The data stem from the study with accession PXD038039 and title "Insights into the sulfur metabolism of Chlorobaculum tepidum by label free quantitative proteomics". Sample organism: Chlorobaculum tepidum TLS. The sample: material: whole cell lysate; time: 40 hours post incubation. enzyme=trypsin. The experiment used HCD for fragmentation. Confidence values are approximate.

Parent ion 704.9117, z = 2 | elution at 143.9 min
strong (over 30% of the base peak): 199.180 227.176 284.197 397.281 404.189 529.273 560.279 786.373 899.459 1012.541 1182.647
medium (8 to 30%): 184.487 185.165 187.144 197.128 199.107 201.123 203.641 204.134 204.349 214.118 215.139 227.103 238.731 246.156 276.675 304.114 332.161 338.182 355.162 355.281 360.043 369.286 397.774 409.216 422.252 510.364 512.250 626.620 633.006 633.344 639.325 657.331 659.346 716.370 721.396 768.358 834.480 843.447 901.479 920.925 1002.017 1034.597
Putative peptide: ILGLLLEQPGEAR
ID confidence: very strong
Theoretical neutral mass: 1407.8086 Da | Matched intensity: 55% | Bonds covered: 8 of 12 | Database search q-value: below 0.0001 | From protein: RecBCD enzyme subunit RecD (recD, Q8KDI0) | Residues: 181-193 | Taxon: Chlorobaculum tepidum | Order not fixed by the main ion series: P9-E11, A12-R13
Annotated peaks: a2 (199.18); b2 (227.18); y2 (246.16); b3 (284.20); internal EQP (355.16); a4 (369.29); b4 (397.28); b5 (510.36); y5-NH3 (512.25); y5 (529.27); y6-H2O (639.33); y6 (657.33); y7-H2O (768.36); y7 (786.37); y8 (899.46); y9 (1012.54); y11 (1182.65)